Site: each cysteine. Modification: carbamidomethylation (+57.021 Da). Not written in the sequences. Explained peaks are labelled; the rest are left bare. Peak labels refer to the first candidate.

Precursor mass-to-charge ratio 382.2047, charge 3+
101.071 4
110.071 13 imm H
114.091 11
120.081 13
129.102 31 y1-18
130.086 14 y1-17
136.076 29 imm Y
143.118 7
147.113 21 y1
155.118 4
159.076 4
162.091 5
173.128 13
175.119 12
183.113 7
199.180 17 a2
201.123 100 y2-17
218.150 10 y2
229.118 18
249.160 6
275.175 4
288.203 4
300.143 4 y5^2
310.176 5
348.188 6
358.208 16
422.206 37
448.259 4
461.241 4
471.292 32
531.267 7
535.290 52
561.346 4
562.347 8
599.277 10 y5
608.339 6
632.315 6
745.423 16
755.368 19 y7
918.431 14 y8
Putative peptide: IIYGVHDEAK
Confidence: confident
Modified residues: none | Monoisotopic mass: 1143.5924 Da | Precursor mass error: -0.1 ppm | Bonds covered: 5 of 9 | Order taken from the database: G4-V5, H6-E8

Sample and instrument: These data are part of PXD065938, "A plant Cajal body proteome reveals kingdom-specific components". Taxon: Nicotiana benthamiana. Protease for the digest: trypsin. Charge deconvolution was applied to those fragments whose charge was readable.